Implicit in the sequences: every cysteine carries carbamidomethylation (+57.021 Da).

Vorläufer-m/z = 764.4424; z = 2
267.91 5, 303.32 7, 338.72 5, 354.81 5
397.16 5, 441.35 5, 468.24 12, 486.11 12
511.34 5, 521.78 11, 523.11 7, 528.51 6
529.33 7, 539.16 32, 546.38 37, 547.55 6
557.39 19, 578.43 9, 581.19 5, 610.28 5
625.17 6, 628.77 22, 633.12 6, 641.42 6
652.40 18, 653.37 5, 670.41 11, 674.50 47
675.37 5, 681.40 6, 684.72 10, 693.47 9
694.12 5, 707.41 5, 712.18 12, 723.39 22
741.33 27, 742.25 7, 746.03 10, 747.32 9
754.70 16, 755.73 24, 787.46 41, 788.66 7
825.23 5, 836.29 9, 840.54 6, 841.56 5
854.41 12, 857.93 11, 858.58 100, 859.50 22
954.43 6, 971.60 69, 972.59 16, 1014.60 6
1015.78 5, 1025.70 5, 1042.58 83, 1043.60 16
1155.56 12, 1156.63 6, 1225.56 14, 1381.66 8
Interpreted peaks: 303.32 y_3; 468.24 b_5-H2O; 486.11 b_5; 521.78 y_10²⁺; 539.16 b_6-H2O; 546.38 y_5; 547.55 y_5 13C; 557.39 b_6; 578.43 y_11²⁺; 628.77 y_12²⁺; 652.40 b_7-H2O; 653.37 b_7-H2O 13C; 670.41 b_7; 674.50 y_6; 675.37 y_6 13C; 693.47 y_13²⁺; 723.39 b_8-H2O; 741.33 b_8; 742.25 b_8 13C; 755.73 precursor-H2O²⁺; 787.46 y_7; 836.29 b_9-H2O; 840.54 y_8-H2O; 854.41 b_9; 858.58 y_8; 859.50 y_8 13C; 971.60 y_9; 972.59 y_9 13C; 1025.70 y_10-NH3; 1042.58 y_10; 1043.60 y_10 13C; 1155.56 y_11; 1156.63 y_11 13C; 1225.56 b_12; 1381.66 b_14
Best match: AAETLAIALKNEGVK
Match confidence: 99%
PTMs: none | Molecular formula: C67H118N18O22 | Explained intensity: 79% | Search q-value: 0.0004 | Protein: FprA family A-type flavoprotein (fprA, A0A1F2PGH9) | Protein positions: 266-280 | Precursor neutral mass: 1526.870 Da

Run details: The study's record names Acetobacterium wieringae and Anaerotignum neopropionicum DSM 3847. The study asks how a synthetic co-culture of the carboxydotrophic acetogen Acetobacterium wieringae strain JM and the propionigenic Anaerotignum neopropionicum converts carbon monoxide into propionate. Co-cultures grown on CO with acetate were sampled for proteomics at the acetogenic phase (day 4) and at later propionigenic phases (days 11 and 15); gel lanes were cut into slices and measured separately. The proteins had been digested by trypsin. Fragmentation by CID; spectra measured on LTQ Orbitrap. Fragment tolerance: 0.5 m/z.